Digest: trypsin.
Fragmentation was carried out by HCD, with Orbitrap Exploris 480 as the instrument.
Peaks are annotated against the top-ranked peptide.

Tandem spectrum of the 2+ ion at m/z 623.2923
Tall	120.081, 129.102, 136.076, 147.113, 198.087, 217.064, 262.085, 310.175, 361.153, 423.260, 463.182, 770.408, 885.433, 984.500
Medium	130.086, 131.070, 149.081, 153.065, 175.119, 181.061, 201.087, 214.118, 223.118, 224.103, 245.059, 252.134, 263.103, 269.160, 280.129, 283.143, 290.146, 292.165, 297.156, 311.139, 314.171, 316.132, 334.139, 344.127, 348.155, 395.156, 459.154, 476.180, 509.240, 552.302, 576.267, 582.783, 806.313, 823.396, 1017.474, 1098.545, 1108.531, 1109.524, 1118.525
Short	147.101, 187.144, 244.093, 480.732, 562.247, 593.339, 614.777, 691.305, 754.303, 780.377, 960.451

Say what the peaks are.
  136.076 immonium Y
  885.433 y7
  262.085 b2
  147.113 y1
  310.175 y2
  770.408 y6
  120.081 immonium F
  129.102 y1-H2O
  984.500 y8
  361.153 b3
  423.260 y3
  198.087 b2-CH4SO
  463.182 internal-DFAE
  297.156 b3-CH4SO
  130.086 y1-NH3
  245.059 b2-NH3
  201.087 internal-AE
  552.302 y4
  1098.545 y9
  348.155 internal-FAE
  334.139 internal-DFA
  344.127 b3-NH3
  314.171 internal-AEL
  263.103 internal-DF
  459.154 b4-NH3
  476.180 b4
  292.165 y2-H2O
  214.118 internal-NV
  614.777 precursor-NH3++

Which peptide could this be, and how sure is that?
M[Oxidation]NVDFAELYK
Posterior probability: 0.99
Could also be: none
Apparently also in the isolation window: YFVNEVTGHDDAALYR (3+), giving y1 175.119, b2 311.139, y5 593.339, y7 823.396, y8 960.451, y9 1017.474, y10 1118.525